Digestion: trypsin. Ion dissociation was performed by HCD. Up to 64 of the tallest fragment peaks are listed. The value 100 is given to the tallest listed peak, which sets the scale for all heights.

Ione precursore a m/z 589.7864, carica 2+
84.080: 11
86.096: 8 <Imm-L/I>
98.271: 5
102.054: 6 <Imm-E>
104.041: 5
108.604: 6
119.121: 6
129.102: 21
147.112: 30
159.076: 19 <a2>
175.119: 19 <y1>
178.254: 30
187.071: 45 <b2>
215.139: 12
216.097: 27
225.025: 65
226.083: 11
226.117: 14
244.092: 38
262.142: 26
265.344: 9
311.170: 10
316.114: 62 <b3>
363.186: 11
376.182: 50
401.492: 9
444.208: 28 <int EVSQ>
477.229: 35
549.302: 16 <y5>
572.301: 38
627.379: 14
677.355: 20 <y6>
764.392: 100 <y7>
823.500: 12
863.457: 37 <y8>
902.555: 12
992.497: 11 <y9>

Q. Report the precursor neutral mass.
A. Subtract 1.00728 from the m/z and multiply the result by 2: 1177.558 Da.

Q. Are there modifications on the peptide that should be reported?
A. The answer is no.

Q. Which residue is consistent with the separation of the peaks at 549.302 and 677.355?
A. Peak-to-peak difference 128.053; matches glutamine (Q), residue mass 128.059.

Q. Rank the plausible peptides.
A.
* DAEVSQSSSIR, secure, 99%

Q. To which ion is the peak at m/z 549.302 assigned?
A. The peak at m/z 549.302 is y5: the last 5 residues (SSSIR), charge 1+.